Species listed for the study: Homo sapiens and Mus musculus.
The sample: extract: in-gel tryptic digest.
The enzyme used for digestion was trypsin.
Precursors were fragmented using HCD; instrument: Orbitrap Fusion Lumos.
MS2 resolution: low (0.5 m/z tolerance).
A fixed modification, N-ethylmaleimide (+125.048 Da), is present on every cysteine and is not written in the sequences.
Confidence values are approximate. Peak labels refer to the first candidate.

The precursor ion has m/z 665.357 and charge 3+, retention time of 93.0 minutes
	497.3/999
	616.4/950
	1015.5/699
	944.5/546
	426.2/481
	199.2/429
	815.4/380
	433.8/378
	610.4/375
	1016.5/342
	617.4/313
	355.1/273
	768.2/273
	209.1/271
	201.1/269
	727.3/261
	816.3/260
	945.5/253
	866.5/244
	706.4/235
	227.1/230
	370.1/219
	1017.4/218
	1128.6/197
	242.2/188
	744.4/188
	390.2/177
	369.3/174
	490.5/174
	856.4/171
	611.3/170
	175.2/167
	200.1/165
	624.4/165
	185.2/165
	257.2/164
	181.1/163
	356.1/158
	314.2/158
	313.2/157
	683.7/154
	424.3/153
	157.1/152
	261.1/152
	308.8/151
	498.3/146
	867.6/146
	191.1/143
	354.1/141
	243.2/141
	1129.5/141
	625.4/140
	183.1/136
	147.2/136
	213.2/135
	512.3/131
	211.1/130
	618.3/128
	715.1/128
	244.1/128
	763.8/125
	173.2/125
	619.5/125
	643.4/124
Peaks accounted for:
147.2 y1 +K
390.2 y4 +ATA
616.4 y6 +PE
308.8 y6^2+
744.4 y7 +Q
815.4 y8 +A
944.5 y9 +E
1015.5 y10 +A
1128.6 y11 +L
227.1 b2 +[Acetyl]-AL
355.1 b3 +Q
426.2 b4 +A
497.3 b5 +A
610.4 b6 +I
866.5 b8 +QQ
433.8 b8^2+
490.5 b9^2+ +L
201.1 y2-NH3
727.3 y7-NH3
209.1 b2-H2O
199.2 a2
498.3 b5 iso1
611.3 b6 iso1
617.4 y6 iso1
867.6 b8 iso1
945.5 y9 iso1
1016.5 y10 iso1
1129.5 y11 iso1
ID: [Acetyl]-ALQAAIQQLAEAQPEATAK (confidence 0.85) / other (confidence 0.15)
PTMs: acetylation on the N-terminus
Chemical formula: C86H144N24O30
Calculated monoisotopic mass: 1993.0480 Da
Cleavages seen: 13 of 18
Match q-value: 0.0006
Measured neutral mass: 1993.049 Da
Residues whose order the peaks leave open: A1-L2, P14-E15, A16-A18